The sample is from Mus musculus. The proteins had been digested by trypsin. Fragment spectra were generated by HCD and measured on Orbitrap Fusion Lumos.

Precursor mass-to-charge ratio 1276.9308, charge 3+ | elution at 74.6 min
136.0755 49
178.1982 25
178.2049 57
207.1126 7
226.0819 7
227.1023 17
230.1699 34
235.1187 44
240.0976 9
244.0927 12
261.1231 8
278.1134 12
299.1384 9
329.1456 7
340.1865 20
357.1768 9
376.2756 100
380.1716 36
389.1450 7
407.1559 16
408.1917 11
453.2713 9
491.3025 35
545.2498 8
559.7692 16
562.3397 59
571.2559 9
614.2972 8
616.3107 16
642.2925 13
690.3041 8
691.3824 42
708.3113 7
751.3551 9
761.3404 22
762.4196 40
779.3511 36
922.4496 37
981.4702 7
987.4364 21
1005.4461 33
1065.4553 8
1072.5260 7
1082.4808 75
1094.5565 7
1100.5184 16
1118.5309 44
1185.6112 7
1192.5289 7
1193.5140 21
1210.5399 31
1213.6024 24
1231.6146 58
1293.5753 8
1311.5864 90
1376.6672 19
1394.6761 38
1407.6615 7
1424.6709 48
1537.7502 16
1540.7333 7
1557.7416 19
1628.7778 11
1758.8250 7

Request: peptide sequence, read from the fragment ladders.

Precursor: m/z 1276.9308; charge: 3+; neutral mass: 3827.771 Da.

With water plus a proton (19.018) as the starting point, the y ladder from the C-terminus reads:
y1 376.2756: +357.2578 = K(+229.16)
y2 491.3025: +115.0269 = D
y3 562.3397: +71.0372 = A
y4 691.3824: +129.0427 = E
y5 762.4196: +71.0372 = A
y6 922.4496: +160.0300 = C(+57.02)
y7 1082.4808: +160.0312 = C(+57.02)
y8 1210.5399: +128.0591 = Q
y9 1311.5864: +101.0465 = T
y10 1424.6709: +113.0845 = L/I
y11 1537.7502: +113.0793 = L/I
What remains between the final y ion and the whole peptide (MH+)? 2291.03 = a stretch that the mass alone does not identify

b ions read from the N-terminal end; the starting point is a proton (1.007):
b2 235.1187: +234.1114 = a gap that fits A + Y, or F + S, or H + P (order open)
b4 545.2498: +310.1311 = a gap that fits F + Y (order open)
b5 708.3113: +163.0615 = Y
b6 779.3511: +71.0398 = A
b8 1005.4461: +226.0950 = a gap that fits E + P (order open)
b9 1118.5309: +113.0848 = L/I
b10 1231.6146: +113.0837 = L/I
b11 1394.6761: +163.0615 = Y
b12 1557.7416: +163.0655 = Y
b13 1628.7778: +71.0362 = A

Joining the ladders at b 1628.7778 and y 1537.7502: 663.26 = a stretch that the mass alone does not identify

From these steps alone: {234.1114}{310.1311}YA{226.0950}LLYYA{663.26}LLTQC[+57.0215]C[+57.0215]AEADK[+229.1629]. I and L are not distinguished.

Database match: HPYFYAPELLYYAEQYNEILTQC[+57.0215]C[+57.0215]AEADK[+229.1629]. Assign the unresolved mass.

HP accounts for the 234.1114 gap (calc. 234.112).
YF accounts for the 310.1311 gap (calc. 310.132).
PE accounts for the 226.0950 gap (calc. 226.095).
EQYNE accounts for the 663.26 gap (calc. 663.250).
Whole peptide: calculated 3827.769 Da, measured 3827.771.

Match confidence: secure
Peak labels:
y1 +K[+229.1629]: 376.2756
y2 +D: 491.3025
y3 +A: 562.3397
y4 +E: 691.3824
y5 +A: 762.4196
y6 +C[+57.0215]: 922.4496
y7 +C[+57.0215]: 1082.4808
y8 +Q: 1210.5399
y9 +T: 1311.5864
y10 +L: 1424.6709
y11 +I: 1537.7502
b2 +HP: 235.1187
b4 +YF: 545.2498
b5 +Y: 708.3113
b6 +A: 779.3511
b8 +PE: 1005.4461
b9 +L: 1118.5309
b9^2+: 559.7692
b10 +L: 1231.6146
b10^2+: 616.3107
b11 +Y: 1394.6761
b12 +Y: 1557.7416
b13 +A: 1628.7778
y7-17: 1065.4553
y8-18: 1192.5289
y8-17: 1193.5140
y9-18: 1293.5753
b3-18: 380.1716
b5-18: 690.3041
b6-18: 761.3404
b8-18: 987.4364
b9-18: 1100.5184
b10-18: 1213.6024
b11-18: 1376.6672
a6: 751.3551
internal NE-18: 226.0819
internal PE: 227.1023
internal NE: 244.0927
internal PY: 261.1231
internal YN: 278.1134
internal AEQ: 329.1456
internal PEL: 340.1865
internal NEI: 357.1768
internal YNE-18: 389.1450
internal YNE: 407.1559
internal PYF: 408.1917
internal PELL: 453.2713
internal PYFY: 571.2559
internal PYFYA: 642.2925
immonium Y: 136.0755
tag ion: 230.1699